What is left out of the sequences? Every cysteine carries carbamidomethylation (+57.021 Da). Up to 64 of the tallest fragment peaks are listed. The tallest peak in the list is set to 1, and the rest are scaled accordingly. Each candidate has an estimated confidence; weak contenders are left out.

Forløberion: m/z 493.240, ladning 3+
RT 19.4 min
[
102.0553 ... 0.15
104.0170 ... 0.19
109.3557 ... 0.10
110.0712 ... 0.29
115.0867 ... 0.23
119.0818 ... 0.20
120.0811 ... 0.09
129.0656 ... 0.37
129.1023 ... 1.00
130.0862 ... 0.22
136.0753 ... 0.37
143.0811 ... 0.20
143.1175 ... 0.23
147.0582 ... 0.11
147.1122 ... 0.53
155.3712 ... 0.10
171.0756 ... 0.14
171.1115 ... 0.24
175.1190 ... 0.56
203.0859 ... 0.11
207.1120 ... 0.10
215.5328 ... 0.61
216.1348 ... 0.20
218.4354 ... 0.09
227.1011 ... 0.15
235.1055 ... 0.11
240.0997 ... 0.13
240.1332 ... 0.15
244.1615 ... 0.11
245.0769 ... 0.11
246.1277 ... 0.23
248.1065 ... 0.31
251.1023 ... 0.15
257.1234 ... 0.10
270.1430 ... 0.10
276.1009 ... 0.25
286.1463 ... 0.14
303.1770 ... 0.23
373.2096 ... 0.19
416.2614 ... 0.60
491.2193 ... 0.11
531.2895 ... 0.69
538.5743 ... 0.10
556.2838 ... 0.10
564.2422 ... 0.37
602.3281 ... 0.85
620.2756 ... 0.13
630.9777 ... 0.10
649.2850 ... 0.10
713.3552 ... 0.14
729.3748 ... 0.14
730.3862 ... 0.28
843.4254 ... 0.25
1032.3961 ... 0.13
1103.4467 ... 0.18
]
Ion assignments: 175.1190 -> y1 +R | 303.1770 -> y2 +Q | 416.2614 -> y3 +L | 531.2895 -> y4 +D | 602.3281 -> y5 +A | 730.3862 -> y6 +Q | 216.1348 -> b2 +SK | 620.2756 -> b5 +M[+15.9949]QE | 286.1463 -> y2-NH3 | 713.3552 -> y6-NH3 | 102.0553 -> E immonium
Call: SKM[+15.9949]QEQQADLQR (near certain, 99%)
Theoretical neutral mass: 1476.6991 Da
Matched intensity: 30%
Cleavages seen: 8 of 11
Protein: Dynactin subunit 1 (DCTN1, Q14203)
Location: 263-274
Organism: Homo sapiens
Order taken from the database: S1-K2, M3-E5

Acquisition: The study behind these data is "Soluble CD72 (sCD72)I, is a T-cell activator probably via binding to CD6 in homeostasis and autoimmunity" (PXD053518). The biological material was derived from Homo sapiens. Activated CD4+ T cells incubated with V5-tagged sCD72, BS3 cross-linked, lysed, anti-V5 magnetic bead immunoprecipitation, peptide elution, SDS-PAGE silver stain, in-gel trypsin digestion, LC-MS/MS on Q Exactive, Proteome Discoverer. Digest: trypsin. Recorded with HCD fragmentation (instrument: Q Exactive HF).